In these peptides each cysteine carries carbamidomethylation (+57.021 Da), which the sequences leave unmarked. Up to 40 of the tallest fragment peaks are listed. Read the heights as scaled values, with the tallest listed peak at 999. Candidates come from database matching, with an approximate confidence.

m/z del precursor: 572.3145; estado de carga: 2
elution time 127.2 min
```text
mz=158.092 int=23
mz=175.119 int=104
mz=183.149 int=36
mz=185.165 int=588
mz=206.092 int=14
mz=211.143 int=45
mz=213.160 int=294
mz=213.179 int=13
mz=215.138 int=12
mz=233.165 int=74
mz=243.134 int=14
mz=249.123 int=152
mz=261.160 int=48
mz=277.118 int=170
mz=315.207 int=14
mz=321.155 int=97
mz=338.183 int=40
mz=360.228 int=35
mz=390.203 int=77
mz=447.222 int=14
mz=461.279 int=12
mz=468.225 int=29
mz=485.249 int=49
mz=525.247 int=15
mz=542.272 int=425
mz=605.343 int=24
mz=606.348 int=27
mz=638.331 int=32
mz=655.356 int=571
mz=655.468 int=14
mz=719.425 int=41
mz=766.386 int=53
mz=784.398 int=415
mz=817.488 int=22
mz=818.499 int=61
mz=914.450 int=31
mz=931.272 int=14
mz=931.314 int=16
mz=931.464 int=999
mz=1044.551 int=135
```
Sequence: VLFELGFYR, 0.99
Modified residues: none; Elemental formula: C57H82N12O13; Calculated mass: 1142.6124 Da; Precursor mass error: +1.8 ppm; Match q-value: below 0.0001; Source protein: Putative ribosomal protein N-acetyltransferase (Bd1164, Q6MNS3); Position in protein: 126-134; Taxon: Bdellovibrio bacteriovorus; Observed mass: 1142.614 Da; Order taken from the database: none
Assignments:
158.092,y1-NH3
175.119,y1
185.165,a2
213.160,b2
215.138,int(EL-CO)
233.165,int(LF-CO)
243.134,int(EL)
249.123,int(FE-CO)
261.160,int(LF)
277.118,int(FE)
321.155,y2-NH3
338.183,y2
360.228,b3
390.203,int(LFE)
447.222,int(FELG)
468.225,y3-NH3
485.249,y3
525.247,y4-NH3
542.272,y4
638.331,y5-NH3
655.356,y5
766.386,y6-H2O
784.398,y6
931.464,y7
1044.551,y8

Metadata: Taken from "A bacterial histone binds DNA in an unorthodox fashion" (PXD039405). Sample details: organism: Bdellovibrio bacteriovorus; material: cells; extract: whole cell extract; method: Q Exactive, HCD, 120 min gradient. Digested with trypsin. Spectra were acquired by HCD fragmentation.